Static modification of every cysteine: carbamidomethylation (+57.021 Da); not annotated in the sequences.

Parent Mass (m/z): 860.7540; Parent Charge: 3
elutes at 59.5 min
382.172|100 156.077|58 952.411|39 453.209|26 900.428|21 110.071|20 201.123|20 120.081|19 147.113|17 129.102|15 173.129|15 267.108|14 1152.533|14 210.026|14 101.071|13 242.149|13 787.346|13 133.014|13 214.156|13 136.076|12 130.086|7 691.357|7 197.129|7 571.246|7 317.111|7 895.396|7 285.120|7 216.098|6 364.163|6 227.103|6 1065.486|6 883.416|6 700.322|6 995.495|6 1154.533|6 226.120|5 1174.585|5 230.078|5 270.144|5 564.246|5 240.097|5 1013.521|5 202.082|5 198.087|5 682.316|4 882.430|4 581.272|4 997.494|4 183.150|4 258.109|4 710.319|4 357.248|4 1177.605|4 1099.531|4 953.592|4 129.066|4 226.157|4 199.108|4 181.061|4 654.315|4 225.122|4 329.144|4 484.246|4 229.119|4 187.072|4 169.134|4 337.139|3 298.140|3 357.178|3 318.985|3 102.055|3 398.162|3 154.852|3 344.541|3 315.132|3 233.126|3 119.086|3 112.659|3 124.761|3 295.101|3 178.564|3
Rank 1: LSN[Deamidated]NVEELLQSSLSLGGQEQAPEH
ID confidence: likely
Runners-up: LSNN[Deamidated]VEELLQSSLSLGGQEQAPEH, unlikely
The site of the modification is ambiguous.
From protein: Acrosin-binding protein (ACRBP, Q8NEB7)
Residues: 172-195
Observed mass: 2579.240 Da
Peak labels for the first candidate:
  101.071 Imm-Q
  102.055 Imm-E
  110.071 Imm-H
  156.077 y1
  173.129 a2
  198.087 int QS-H2O
  199.108 int PE-CO
  201.123 b2
  202.082 int N[Deamidated]N-CO
  214.156 int LQ-CO
  216.098 int QS
  227.103 int PE
  229.119 int VE
  230.078 int N[Deamidated]N
  240.097 int QE-H2O
  242.149 int LQ
  258.109 int QE
  267.108 y2-H2O
  285.120 y2
  298.140 b3-H2O
  315.132 int GQE
  317.111 int SN[Deamidated]N
  329.144 int N[Deamidated]NV
  364.163 y3-H2O
  382.172 y3
  453.209 y4
  564.246 y5-NH3
  581.272 y5
  710.319 y6
  787.346 b7
  882.430 b8-H2O
  883.416 b8-NH3
  895.396 y8
  900.428 b8
  952.411 y9
  995.495 b9-H2O
  1013.521 b9
  1065.486 y10
  1152.533 y11

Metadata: Sample origin: Homo sapiens. Conditions of this sample: material: ejaculated spermatozoa. Fragmentation method: HCD.